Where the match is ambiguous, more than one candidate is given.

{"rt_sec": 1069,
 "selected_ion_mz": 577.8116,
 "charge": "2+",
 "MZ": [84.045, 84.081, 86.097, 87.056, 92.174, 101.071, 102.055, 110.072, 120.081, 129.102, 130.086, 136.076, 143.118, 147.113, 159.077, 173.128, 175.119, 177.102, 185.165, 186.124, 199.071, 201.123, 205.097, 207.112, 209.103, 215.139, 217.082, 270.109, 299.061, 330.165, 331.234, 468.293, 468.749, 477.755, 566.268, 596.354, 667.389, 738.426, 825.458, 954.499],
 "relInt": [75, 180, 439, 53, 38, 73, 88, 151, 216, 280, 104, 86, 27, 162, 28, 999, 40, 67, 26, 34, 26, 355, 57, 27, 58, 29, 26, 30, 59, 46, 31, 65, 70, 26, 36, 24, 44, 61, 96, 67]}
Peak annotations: y1 147.113, y3 331.234, y4 468.293, y5 596.354, y6 667.389, y7 738.426, y8 825.458, y9 954.499, y9^2+ 477.755, b2 201.123, b3 330.165, y1-H2O 129.102, y1-NH3 130.086, y9-H2O^2+ 468.749, a2 173.128, SA internal 159.077, ES-H2O internal 199.071, HA internal 209.103, ES internal 217.082, imm E-H2O 84.045, imm K-NH3 84.081, imm L/I 86.097, imm Q 101.071, imm E 102.055, imm H 110.072
Peptide call: SLESAAQHALK - almost certain
Modified residues: none; Calculated mass: 1153.6091 Da; Precursor mass error: -0.4 ppm; Share of listed intensity explained: 81%; Protein's organism: Aliivibrio salmonicida; Neutral mass: 1153.609 Da

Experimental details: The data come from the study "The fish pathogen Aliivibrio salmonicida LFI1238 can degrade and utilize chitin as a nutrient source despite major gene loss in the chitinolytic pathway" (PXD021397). The analysed material came from Aliivibrio salmonicida LFI1238. Experimental condition: strain: LFI1238; medium: minimal medium with 1% beta-chitin as sole carbon source; time: mid-exponential phase. Digest: trypsin. Spectra were acquired by HCD fragmentation; the instrument was Q Exactive.